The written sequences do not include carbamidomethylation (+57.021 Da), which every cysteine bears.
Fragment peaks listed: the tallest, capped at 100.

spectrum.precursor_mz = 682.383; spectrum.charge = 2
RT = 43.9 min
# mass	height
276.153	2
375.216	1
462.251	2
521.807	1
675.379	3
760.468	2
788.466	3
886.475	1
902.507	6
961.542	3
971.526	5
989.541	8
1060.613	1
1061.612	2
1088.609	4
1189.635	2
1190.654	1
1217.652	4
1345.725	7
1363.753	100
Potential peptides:
  LRLEYINSVEK	75%
  LRLEYLNSVEK	20%
Measured neutral mass: 1362.751 Da
Peak identities, taking the likeliest candidate: 276.153 y2, 375.216 y3, 462.251 y4, 675.379 b5, 760.468 a6, 788.466 b6, 902.507 b7, 961.542 a8, 971.526 b8-H2O, 989.541 b8, 1060.613 a9, 1088.609 b9, 1217.652 b10, 1363.753 p

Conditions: Protease: trypsin. The mass spectrometer used for acquisition was timsTOF Pro.